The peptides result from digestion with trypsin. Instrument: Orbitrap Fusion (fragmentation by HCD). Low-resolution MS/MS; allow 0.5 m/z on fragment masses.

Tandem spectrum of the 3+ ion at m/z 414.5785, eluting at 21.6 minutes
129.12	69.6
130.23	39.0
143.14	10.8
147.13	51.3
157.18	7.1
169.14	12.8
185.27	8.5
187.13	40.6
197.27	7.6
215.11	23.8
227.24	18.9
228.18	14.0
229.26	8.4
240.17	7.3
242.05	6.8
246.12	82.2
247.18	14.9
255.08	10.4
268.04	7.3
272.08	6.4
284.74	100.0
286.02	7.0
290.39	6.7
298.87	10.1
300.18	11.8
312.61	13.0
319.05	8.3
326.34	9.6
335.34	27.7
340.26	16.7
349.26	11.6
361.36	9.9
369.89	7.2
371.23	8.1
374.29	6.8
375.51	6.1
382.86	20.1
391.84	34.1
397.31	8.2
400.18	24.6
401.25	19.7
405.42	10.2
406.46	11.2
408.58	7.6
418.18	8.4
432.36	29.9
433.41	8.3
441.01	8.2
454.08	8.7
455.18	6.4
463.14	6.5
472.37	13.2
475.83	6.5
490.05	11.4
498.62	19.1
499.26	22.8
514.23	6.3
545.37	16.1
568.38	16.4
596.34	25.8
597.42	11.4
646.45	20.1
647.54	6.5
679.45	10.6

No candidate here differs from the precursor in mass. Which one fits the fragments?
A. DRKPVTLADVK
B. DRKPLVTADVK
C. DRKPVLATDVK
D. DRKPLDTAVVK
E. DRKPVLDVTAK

Candidate A: DRKPVTLADVK. Matched b and y fragment ions: 14 for A, 9 for B, 10 for C, 5 for D and 8 for E.

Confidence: 99%
Matched peaks:
129.12: y1-H2O
147.13: y1
246.12: y2
272.08: b2
298.87: b5^2
349.26: b6^2
361.36: y3
400.18: b3
432.36: y4
433.41: y4 M+1
545.37: y5
596.34: b5
597.42: b5 M+1
646.45: y6
647.54: y6 M+1